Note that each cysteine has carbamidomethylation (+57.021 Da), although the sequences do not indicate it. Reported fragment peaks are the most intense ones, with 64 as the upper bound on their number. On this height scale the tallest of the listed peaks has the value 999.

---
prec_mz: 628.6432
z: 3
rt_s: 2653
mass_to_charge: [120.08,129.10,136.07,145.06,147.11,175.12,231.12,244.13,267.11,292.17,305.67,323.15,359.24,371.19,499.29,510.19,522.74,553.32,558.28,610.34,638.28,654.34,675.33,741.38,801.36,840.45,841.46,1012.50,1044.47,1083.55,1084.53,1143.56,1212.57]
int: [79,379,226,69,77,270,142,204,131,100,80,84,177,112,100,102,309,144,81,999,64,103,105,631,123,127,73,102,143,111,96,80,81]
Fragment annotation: immonium Y (136.07); b(2) (145.06); y(1) (175.12); b(3) (244.13); int HE (267.11); int YK (292.17); y(6)++ (305.67); int GGHA (323.15); y(3) (359.24); y(7)++ (371.19); b(10)++ (522.74); y(5) (553.32); y(6) (610.34); b(6)-H2O (654.34); y(13)++ (675.33); y(7) (741.38); y(8) (840.45); y(10) (1012.50); b(10) (1044.47); y(11) (1083.55); b(11) (1143.56); y(12) (1212.57)
Potential peptides:
1. SGVYKHEAGDVMGGHAIR, confident
PTMs: none
Chemical formula: C80H126N26O25S
Calculated monoisotopic mass: 1882.9108 Da
Error: -1.6 ppm
Explained intensity: 77%
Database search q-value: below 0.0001
Protein's organism: Rattus norvegicus
Neutral mass: 1882.908 Da

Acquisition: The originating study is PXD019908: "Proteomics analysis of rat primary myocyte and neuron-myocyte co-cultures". Sample source (organism): Rattus norvegicus. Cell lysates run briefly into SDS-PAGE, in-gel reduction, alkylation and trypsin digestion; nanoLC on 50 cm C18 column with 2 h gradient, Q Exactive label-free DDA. Proteolysis: trypsin. Data acquired on Q Exactive.